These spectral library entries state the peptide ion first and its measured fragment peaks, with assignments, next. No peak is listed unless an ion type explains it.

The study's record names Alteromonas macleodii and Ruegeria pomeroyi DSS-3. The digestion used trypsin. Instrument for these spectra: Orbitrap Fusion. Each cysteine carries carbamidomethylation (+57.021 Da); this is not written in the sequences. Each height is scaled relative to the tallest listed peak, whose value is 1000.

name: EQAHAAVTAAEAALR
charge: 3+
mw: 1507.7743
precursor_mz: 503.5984
masses: [155.081,157.133,158.092,173.092,175.119,183.112,185.128,201.087,201.123,209.103,240.098,244.130,271.176,272.124,280.139,288.202,342.214,359.239,395.695,430.277,431.215,448.192,466.204,509.247,519.230,537.240,541.312,559.319,590.267,608.277,630.356,689.329,690.317,701.393,707.345,790.383,802.443,808.395,861.419,950.475]
heights: [101,343,127,259,645,53,154,251,102,117,75,49,217,124,95,715,69,381,174,1000,87,185,100,68,246,183,139,876,459,381,857,152,59,393,249,250,257,87,144,54]
label: ["int TA-H2O","int AL-CO","y1-NH3+","int TA","y1+","int VT-H2O","int AL","int AE","int VT","int AH","b2-H2O+","int TAA","y2-NH3+","int AAE","int AHA","y2+","y3-NH3+","y3+","b8-H2O++","y4+","b9-H2O++","b4-H2O+","b4+","a5+","b5-H2O+","b5+","y5-H2O+","y5+","b6-H2O+","b6+","y6+","b7-H2O+","b7-NH3+","y7+","b7+","b8-H2O+","y8+","b8+","b9-H2O+","b10+"]
Conf.: 0.99

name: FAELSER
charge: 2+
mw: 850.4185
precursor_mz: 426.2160
masses: [158.092,173.092,173.128,175.119,189.086,191.117,199.071,201.086,201.123,215.138,217.081,219.112,225.123,243.133,287.134,304.161,314.173,348.154,373.180,374.166,391.192,486.265,487.251,504.276,615.308,633.318,686.346,704.355]
heights: [82,43,10,339,29,776,14,74,12,44,67,410,24,19,46,51,13,72,16,116,332,26,41,555,175,1000,30,695]
label: ["y1-NH3+","int AE-CO","int LS-CO","y1+","int SE-CO","a2+","int SE-H2O","int AE","int LS","int EL-CO","int SE","b2+","int EL-H2O","int EL","y2-NH3+","y2+","int AEL","b3+","y3-H2O+","y3-NH3+","y3+","y4-H2O+","y4-NH3+","y4+","y5-H2O+","y5+","y6-H2O+","y6+"]
Conf.: 0.99

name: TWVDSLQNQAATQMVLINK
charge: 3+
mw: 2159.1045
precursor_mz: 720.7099
masses: [159.092,244.129,260.139,261.157,283.141,284.124,288.134,301.152,302.133,314.146,341.218,344.200,359.174,361.154,371.169,374.240,387.202,444.207,487.324,502.228,586.393,589.261,674.348,684.333,702.343,717.432,812.391,845.497,946.540,1017.575,1070.599,1088.616]
heights: [116,93,845,509,42,51,1000,46,71,81,50,70,46,52,57,267,126,47,345,79,165,102,59,103,80,201,52,82,207,249,55,162]
label: ["imm(W)","y2-NH3+","a2+","y2+","int ATQ-H2O","int VDS-H2O","b2+","int ATQ","int VDS","int NQA","int LIN","int MVL","int QMV","int TQM","int QNQ","y3+","b3+","int DSLQ","y4+","b4+","y5+","b5+","a6+","b6-H2O+","b6+","y6+","b7-H2O+","y7+","y8+","y9+","y10-H2O+","y10+"]
Conf.: 0.99

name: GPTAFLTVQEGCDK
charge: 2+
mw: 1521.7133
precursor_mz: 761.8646
masses: [155.081,171.112,173.092,173.128,181.096,187.071,191.117,199.107,201.122,215.139,219.112,228.134,238.118,244.132,252.134,256.128,270.143,297.117,299.170,309.155,311.170,315.129,327.166,329.181,332.193,422.169,446.238,456.223,474.233,479.190,569.304,608.234,718.285,719.264,736.292,835.362,936.405,1031.482,1049.495,1196.561,1368.642]
heights: [424,112,54,61,180,35,44,125,42,38,46,72,563,46,51,450,56,43,68,432,35,282,259,49,34,111,190,192,139,583,133,342,109,304,353,498,1000,45,836,721,183]
label: ["b2+","int PT-CO","int TA","int TV-CO","int PT-H2O","int EG","int AF-CO","int PT","int TV","int LT","int AF","a3+","b3-H2O+","y2-H2O+","int PTA-H2O","b3+","int PTA","int QEG-H2O","a4+","b4-H2O+","int TVQ-H2O","int QEG","b4+","int TVQ","int AFL","y3+","a5+","b5-H2O+","b5+","y4+","b6-H2O+","y5+","y6-H2O+","y6-NH3+","y6+","y7+","y8+","y9-H2O+","y9+","y10+","y12+"]
Conf.: 0.99